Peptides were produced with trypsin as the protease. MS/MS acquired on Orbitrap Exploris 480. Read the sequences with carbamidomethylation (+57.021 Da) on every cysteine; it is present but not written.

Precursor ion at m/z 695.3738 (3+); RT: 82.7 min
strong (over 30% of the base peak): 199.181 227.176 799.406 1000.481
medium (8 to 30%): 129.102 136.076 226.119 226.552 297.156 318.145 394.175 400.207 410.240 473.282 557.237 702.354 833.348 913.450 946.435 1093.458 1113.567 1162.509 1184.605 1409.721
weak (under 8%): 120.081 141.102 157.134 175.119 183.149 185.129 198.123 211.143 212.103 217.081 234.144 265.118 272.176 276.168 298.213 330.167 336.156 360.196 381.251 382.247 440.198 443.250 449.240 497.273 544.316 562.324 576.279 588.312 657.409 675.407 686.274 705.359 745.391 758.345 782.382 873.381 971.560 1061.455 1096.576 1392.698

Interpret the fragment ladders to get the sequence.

Neutral mass 2083.100 Da (precursor m/z 695.3738, 3+).

y ladder, read from the C-terminal end, beginning with water plus a proton (19.018):
y1 175.119: +156.101 = R
y3 360.196: +185.077 = a gap (could be A + N, or G + Q, in either order)
y4 473.282: +113.086 = L/I
y5 588.312: +115.030 = D
y6 702.354: +114.042 = N
y7 799.406: +97.052 = P
y8 913.450: +114.044 = N
y9 1000.481: +87.031 = S
y10 1113.567: +113.086 = L/I
y11 1184.605: +71.038 = A
y13 1409.721: +225.116 = a gap (could be P + Q, in either order)
The last y ion falls 674.39 short of MH+, which corresponds to residues not identified by this step

The b ions, taken from the N-terminus, build up from a proton (1.007):
b2 227.176: +226.169 = tentatively L/I + L/I
b3 298.213: +71.037 = A
b5 562.324: +264.111 = a gap (could be T + Y, in either order)
b6 675.407: +113.083 = L/I
b(n) 971.560: +296.153 = residues not identified by this step

From these steps alone: {226.169}A{264.111}L{225.116}ALSNPNDL{185.077}R. Leu and Ile weigh the same, so both are written L.

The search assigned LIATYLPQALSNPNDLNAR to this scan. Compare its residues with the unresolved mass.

LI weighs 226.168, for the gap of 226.169.
TY weighs 264.111, for the gap of 264.111.
PQ weighs 225.111, for the gap of 225.116.
NA weighs 185.080, for the gap of 185.077.
Its calculated mass is 2083.106 Da, and the precursor gives 2083.100.

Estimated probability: 99%
Assigned peaks: 175.119 y1, 360.196 y3, 473.282 y4, 588.312 y5, 702.354 y6, 799.406 y7, 400.207 y7++, 913.450 y8, 1000.481 y9, 1113.567 y10, 1184.605 y11, 1409.721 y13, 705.359 y13++, 227.176 b2, 298.213 b3, 562.324 b5, 675.407 b6, 971.560 b9, 782.382 y7-NH3, 1392.698 y13-NH3, 381.251 b4-H2O, 544.316 b5-H2O, 199.181 a2, 157.134 IA-CO internal, 183.149 LP-CO internal, 185.129 IA internal, 198.123 PQ-CO internal, 211.143 LP internal, 212.103 NP internal, 226.119 PQ internal, 265.118 TY internal, 297.156 PQA internal, 318.145 ATY-H2O internal, 336.156 ATY internal, 410.240 LPQA internal, 449.240 IATY internal, 497.273 PQALS internal, 136.076 Imm-Y
Another precursor seems to contribute: LITDIFEYCSK (2+), giving 234.144 y2, 394.175 y3, 443.250 b4, 557.237 y4, 833.348 y6, 946.435 y7, 1061.455 y8, 1162.509 y9